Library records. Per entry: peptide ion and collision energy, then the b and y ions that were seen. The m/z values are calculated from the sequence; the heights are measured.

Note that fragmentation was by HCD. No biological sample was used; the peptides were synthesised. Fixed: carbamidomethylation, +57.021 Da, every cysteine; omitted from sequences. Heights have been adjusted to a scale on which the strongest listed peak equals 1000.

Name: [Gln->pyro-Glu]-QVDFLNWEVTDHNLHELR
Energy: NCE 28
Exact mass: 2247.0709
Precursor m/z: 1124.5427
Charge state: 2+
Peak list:
175.12 <300> = y1
288.20 <370> = y2
326.13 <90> = b3
417.25 <240> = y3
473.20 <860> = b4
554.30 <390> = y4
586.29 <650> = b5
617.32 <80> = y10++
667.39 <200> = y5
681.84 <90> = y11++
700.33 <340> = b6
774.88 <450> = y12++
781.43 <340> = y6
831.90 <530> = y13++
886.41 <480> = b7
888.44 <250> = y14++
918.49 <870> = y7
961.98 <670> = y15++
1015.45 <160> = b8
1019.49 <110> = y16++
1033.52 <390> = y8
1114.52 <60> = b9
1134.57 <1000> = y9
1215.57 <30> = b10
1233.63 <650> = y10
1362.68 <590> = y11
1467.65 <50> = b12
1548.76 <290> = y12
1581.70 <70> = b13
1662.80 <240> = y13
1694.78 <110> = b14
1831.84 <70> = b15
1960.88 <60> = b16
$$$$

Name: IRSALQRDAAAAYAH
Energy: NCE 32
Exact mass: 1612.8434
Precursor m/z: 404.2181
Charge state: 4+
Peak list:
156.08 <730> = y1
195.59 <20> = y3++
227.11 <320> = y2
231.11 <30> = y4++
266.63 <10> = y5++
270.19 <20> = b2
314.18 <30> = b8+++
357.22 <30> = b3
390.18 <250> = y3
413.26 <40> = b7++
428.26 <120> = b4
461.21 <210> = y4
470.77 <1000> = b8++
506.29 <510> = b9++
532.25 <80> = y5
537.26 <20> = y10++
541.35 <40> = b5
541.81 <580> = b10++
577.33 <220> = b11++
612.84 <20> = b12++
669.40 <20> = b6
$$$$

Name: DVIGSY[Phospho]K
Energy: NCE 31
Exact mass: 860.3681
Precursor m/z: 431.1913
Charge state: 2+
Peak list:
147.11 <80> = y1
215.10 <290> = b2
324.14 <50> = y5++
390.14 <210> = y2
477.17 <240> = y3
534.20 <1000> = y4
647.28 <680> = y5
$$$$

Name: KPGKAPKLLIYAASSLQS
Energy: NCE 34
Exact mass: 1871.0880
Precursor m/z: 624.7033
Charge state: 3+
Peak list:
106.05 <436> = y1
226.15 <309> = b2
234.11 <532> = y2
283.18 <96> = b3
410.77 <74> = b8++
411.27 <128> = b4
467.32 <192> = b9++
482.31 <160> = b5
523.86 <362> = b10++
579.36 <43> = b6
605.39 <404> = b11++
640.91 <1000> = b12++
676.43 <840> = b13++
719.94 <394> = b14++
731.42 <43> = y14++
763.46 <649> = b15++
820.00 <181> = b16++
933.62 <106> = b9
1046.71 <149> = b10
1209.77 <43> = b11
1351.85 <32> = b13
$$$$

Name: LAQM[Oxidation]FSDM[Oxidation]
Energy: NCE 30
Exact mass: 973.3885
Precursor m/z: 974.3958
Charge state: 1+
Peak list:
166.05 <320> = y1
281.08 <500> = y2
313.19 <1000> = b3
368.11 <500> = y3
460.22 <760> = b4
515.18 <580> = y4
607.29 <280> = b5
662.22 <320> = y5
809.35 <280> = b7
$$$$